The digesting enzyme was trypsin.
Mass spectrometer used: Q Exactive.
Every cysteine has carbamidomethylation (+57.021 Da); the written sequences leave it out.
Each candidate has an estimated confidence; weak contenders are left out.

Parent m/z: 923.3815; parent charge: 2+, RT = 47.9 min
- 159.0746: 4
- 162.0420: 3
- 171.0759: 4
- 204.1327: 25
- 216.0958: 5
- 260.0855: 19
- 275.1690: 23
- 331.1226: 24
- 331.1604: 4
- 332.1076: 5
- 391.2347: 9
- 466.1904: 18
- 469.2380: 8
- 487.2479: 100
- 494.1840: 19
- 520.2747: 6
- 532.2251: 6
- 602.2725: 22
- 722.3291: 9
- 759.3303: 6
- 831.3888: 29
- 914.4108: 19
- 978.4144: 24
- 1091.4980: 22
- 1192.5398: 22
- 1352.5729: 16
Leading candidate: ASGDYCTIM(+15.99)TQDPDAGK (confidence 0.99)
Mods: oxidation on M9
Chemical formula: C74H116N20O31S2
Mass error: -3.9 ppm
Share of listed intensity explained: 82%
Backbone bonds with an ion: 11 of 16
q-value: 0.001
Neutral mass: 1844.748 Da
Peaks accounted for: 204.1327 -> y2; 275.1690 -> y3; 487.2479 -> y5; 602.2725 -> y6; 978.4144 -> y9; 1091.4980 -> y10; 1192.5398 -> y11; 1352.5729 -> y12; 159.0746 -> b2; 216.0958 -> b3; 331.1226 -> b4; 494.1840 -> b5; 469.2380 -> y5-H2O; 914.4108 -> y9-CH4SO; 466.1904 -> a5; 260.0855 -> int(SGD)